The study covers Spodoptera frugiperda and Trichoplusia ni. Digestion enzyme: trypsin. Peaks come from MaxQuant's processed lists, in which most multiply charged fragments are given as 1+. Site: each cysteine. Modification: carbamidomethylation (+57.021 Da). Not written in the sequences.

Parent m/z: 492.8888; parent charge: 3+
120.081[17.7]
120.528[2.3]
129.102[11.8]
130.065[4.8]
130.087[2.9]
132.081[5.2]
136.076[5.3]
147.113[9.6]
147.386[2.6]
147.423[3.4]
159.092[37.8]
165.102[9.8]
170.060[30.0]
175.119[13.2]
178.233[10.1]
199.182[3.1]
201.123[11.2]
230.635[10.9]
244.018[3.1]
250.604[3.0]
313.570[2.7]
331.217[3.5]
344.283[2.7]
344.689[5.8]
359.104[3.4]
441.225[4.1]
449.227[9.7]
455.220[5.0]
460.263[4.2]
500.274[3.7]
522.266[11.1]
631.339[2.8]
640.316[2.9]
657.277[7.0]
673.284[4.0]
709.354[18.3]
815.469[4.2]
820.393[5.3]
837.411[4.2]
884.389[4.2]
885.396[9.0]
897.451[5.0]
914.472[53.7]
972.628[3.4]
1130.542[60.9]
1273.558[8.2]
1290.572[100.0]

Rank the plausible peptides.
- WCSEPELDERR, high, 99%

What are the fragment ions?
{"y10": 1290.572, "y9": 1130.542, "y7": 914.472, "imm W": 159.092, "y1": 175.119, "y8^2": 522.266, "y3^2": 230.635, "y7-NH3^2": 449.227, "y10-NH3": 1273.558, "y5^2": 344.689, "y7-NH3": 897.451, "y3": 460.263, "y2": 331.217}

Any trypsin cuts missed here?
1 (after R10).

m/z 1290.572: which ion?
What appears at m/z 1290.572 is y10, namely the last 10 residues (CSEPELDERR), charge 1+.

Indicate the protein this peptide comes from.
Cytochrome c1, heme protein, mitochondrial (LOC113498160, A0A7E5VZW6, Trichoplusia ni), residues 257 to 267.